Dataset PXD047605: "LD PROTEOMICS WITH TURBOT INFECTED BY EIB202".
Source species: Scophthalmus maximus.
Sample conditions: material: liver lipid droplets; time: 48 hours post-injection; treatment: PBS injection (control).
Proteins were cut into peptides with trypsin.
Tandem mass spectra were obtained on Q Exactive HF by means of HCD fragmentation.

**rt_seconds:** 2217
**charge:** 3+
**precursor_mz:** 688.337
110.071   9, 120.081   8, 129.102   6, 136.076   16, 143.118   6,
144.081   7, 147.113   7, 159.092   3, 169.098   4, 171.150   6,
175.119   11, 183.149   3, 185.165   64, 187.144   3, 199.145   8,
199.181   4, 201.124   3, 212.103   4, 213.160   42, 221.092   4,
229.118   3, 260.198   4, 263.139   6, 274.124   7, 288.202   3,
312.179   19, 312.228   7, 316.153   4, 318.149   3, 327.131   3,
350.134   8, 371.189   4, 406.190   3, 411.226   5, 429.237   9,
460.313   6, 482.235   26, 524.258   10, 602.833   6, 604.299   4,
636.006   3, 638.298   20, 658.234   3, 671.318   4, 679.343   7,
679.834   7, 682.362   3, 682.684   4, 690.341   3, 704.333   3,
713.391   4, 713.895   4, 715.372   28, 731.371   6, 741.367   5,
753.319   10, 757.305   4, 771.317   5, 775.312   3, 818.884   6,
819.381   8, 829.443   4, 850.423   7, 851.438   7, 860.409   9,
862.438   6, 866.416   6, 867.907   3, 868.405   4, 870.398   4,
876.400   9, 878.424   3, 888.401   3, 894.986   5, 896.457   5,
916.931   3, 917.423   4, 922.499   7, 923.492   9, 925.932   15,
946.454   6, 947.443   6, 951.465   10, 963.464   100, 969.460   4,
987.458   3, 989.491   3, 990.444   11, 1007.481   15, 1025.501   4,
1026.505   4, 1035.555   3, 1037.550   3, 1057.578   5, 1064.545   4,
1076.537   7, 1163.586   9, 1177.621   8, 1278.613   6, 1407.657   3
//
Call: LVVDGTAEDSIPLDNPDHR, 99%
Modifications: none | Chemical formula: C87H139N25O33 | Intensity explained: 53% | Bonds covered: 14 of 18 | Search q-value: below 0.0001 | Precursor neutral mass: 2061.989 Da
Fragment assignments: y8+ = 963.464, a2+ = 185.165, b2+ = 213.160, y8++ = 482.235, y5+ = 638.298, y2+ = 312.179, y17++ = 925.932, y1+ = 175.119, y4+ = 524.258, y6+ = 753.319, H immonium = 110.071, y10+ = 1163.586, y16++ = 876.400, y15++ isotope = 819.381, int VV = 199.145, y9+ = 1076.537, b3+ = 312.228, y15++ = 818.884, int VV-CO = 171.150, y8-NH3+ = 946.454, y7+ = 866.416, y11+ = 1278.613, int DSI = 316.153, y17-NH3++ = 917.423, int NP = 212.103, b10-H2O+ = 969.460, y12++ = 704.333, y12+ = 1407.657, int SI = 201.124, b10+ = 987.458, int DNP = 327.131, int LD = 229.118, y17-H2O++ = 916.931